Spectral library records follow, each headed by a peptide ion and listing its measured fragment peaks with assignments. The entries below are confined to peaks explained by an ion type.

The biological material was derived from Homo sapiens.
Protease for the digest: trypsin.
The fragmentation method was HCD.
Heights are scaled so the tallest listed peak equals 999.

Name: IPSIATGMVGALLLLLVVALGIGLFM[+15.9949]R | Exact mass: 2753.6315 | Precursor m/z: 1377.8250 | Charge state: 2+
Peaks
• (185.092,271) int(PS)
• (211.144,228) b2
• (280.165,593) b3-H2O
• (298.176,886) b3
• (369.213,862) int(PSIA)
• (383.265,334) a4
• (393.250,215) b4-H2O
• (411.259,264) b4
• (454.303,244) a5
• (470.262,240) int(PSIAT)
• (482.297,405) b5
• (565.335,214) b6-H2O
• (639.328,299) y5
• (743.412,218) a8
• (745.435,382) y7-CH4SO
• (771.406,402) b8
• (809.433,461) y7
• (858.518,249) y8-CH4SO
• (870.475,388) b9
• (922.518,269) y8
• (929.556,451) y9-CH4SO
• (993.554,508) y9
• (998.534,528) b11
• (1028.624,495) y10-CH4SO
• (1092.623,533) y10
• (1111.619,511) b12
• (1127.693,523) y11-CH4SO
• (1191.692,517) y11
• (1224.704,383) b13
• (1240.778,560) y12-CH4SO
• (1304.777,528) y12
• (1337.792,307) b14
• (1353.862,597) y13-CH4SO
• (1417.862,483) y13
• (1466.945,569) y14-CH4SO
• (1530.946,433) y14
• (1580.031,520) y15-CH4SO
• (1644.033,400) y15
• (1693.118,387) y16-CH4SO
• (1757.117,282) y16
• (1764.154,208) y17-CH4SO
• (1821.176,999) y18-CH4SO
• (1885.177,664) y18
• (1920.249,394) y19-CH4SO
• (2108.296,364) y21-CH4SO
• (2209.349,298) y22-CH4SO
P(correct): 0.99

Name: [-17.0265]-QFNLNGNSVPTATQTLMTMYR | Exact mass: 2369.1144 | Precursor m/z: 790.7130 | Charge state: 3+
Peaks
• (120.081,133) F immonium
• (171.113,134) int(PT-CO)
• (175.119,106) y1
• (181.098,456) int(PT-H2O)
• (199.109,145) int(PT)
• (228.136,129) int(NL)
• (231.113,122) a2
• (252.135,138) int(PTA-H2O)
• (270.146,94) int(PTA)
• (338.183,233) y2
• (373.152,421) b3
• (469.224,421) y3
• (499.255,133) int(PTATQ)
• (570.275,749) y4
• (701.314,999) y5
• (814.398,590) y6
• (840.366,472) b8-H2O
• (915.451,180) y7
• (939.431,241) b9-H2O
• (940.435,394) b9-NH3
• (957.457,391) b9
• (1043.517,215) y8
• (1144.562,142) y9
• (1413.709,375) y12
P(correct): 0.99

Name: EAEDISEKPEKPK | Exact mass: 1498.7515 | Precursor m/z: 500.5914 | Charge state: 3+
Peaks
• (129.102,784) y1-H2O
• (147.113,211) y1
• (173.092,263) a2
• (183.076,292) b2-H2O
• (201.087,79) b2
• (226.155,66) y2-H2O
• (244.164,351) y2
• (251.151,420) y4++
• (312.120,81) b3-H2O
• (427.145,171) b4-H2O
• (471.766,999) y8++
• (494.581,87) p-H2O+++
• (519.307,63) y9-H2O++
• (528.309,222) y9++
• (528.810,281) y9++ isotope
• (585.819,240) y10++
• (598.355,268) y5
• (641.335,271) y11-H2O++
• (650.338,339) y11++
P(correct): 0.99

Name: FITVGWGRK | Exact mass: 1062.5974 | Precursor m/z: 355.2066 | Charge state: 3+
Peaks
• (120.081,999) F immonium
• (129.102,46) y1-H2O
• (233.165,374) a2
• (243.147,63) b2-H2O
• (261.160,39) b2
• (302.170,83) y5++
• (351.705,111) y6++
• (360.236,87) y3
• (402.230,184) y7++
• (458.771,88) y8++
• (546.313,67) y4
• (603.336,684) y5
• (702.403,126) y6
• (743.391,52) b7-H2O
• (803.448,53) y7
P(correct): 0.99